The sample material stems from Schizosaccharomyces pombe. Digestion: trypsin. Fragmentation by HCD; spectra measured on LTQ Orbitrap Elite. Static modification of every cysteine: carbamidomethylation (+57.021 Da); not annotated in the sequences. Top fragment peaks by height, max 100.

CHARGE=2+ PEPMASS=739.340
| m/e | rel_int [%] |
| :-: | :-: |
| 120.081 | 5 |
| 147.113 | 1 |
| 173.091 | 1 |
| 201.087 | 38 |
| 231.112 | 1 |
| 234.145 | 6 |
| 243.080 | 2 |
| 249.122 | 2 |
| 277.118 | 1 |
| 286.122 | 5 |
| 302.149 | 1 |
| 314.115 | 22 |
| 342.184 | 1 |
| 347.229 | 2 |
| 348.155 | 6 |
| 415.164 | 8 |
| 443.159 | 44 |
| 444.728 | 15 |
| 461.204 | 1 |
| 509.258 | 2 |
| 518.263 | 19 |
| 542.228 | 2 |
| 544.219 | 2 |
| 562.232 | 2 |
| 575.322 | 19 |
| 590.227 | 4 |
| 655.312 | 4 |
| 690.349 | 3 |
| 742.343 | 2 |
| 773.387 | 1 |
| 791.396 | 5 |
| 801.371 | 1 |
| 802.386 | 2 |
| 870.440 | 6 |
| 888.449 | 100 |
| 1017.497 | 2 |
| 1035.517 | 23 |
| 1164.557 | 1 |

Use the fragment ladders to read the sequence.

From precursor m/z 739.340 and charge 2+, the neutral mass comes to 1476.665 Da.

y series, reading in from the C-terminus, initial value water plus a proton (19.018):
y1 147.113: +128.095 = K
y2 234.145: +87.032 = S
y3 347.229: +113.084 = L/I
y5 575.322: +228.093 = possibly D + L/I, or E + V, or M + P, or N + N (order not shown)
y6 690.349: +115.027 = D
y7 791.396: +101.047 = T
y8 888.449: +97.053 = P
y9 1035.517: +147.068 = F
y10 1164.557: +129.040 = E
Between the last y ion and the whole peptide (MH+): 313.12 = a gap, left open

b ladder from the N-terminus, baseline proton = 1.007:
b(n) 243.080: +242.073 = a gap, left open
b(n) 314.115: +71.035 = A
b(n) 443.159: +129.044 = E
b(n) 590.227: +147.068 = F

Together the steps give {242.073}AEFPTD{228.093}LSK, with each open stretch written as its mass. Any L could be I.

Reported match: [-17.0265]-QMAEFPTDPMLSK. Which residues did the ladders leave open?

242.073 = [-17.0265]-QM (calculated 242.073)
228.093 = PM (calculated 228.093)
The peptide's calculated mass is 1476.663 Da.

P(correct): 99%
Identified fragments: {"imm(F)": 120.081, "y1": 147.113, "int AE-CO": 173.091, "int AE": 201.087, "y2": 234.145, "b2": 243.080, "int EF-CO": 249.122, "int EF": 277.118, "a3": 286.122, "b3": 314.115, "int PML": 342.184, "y3": 347.229, "int AEF": 348.155, "a4": 415.164, "b4": 443.159, "y8^2+": 444.728, "int FPTD": 461.204, "y9-H2O^2+": 509.258, "y9^2+": 518.263, "int PTDPM": 542.228, "a5": 562.232, "y5": 575.322, "b5": 590.227, "int PTDPML": 655.312, "y6": 690.349, "y7-H2O": 773.387, "y7": 791.396, "y8-H2O": 870.440, "y8": 888.449, "y9": 1035.517, "y10": 1164.557}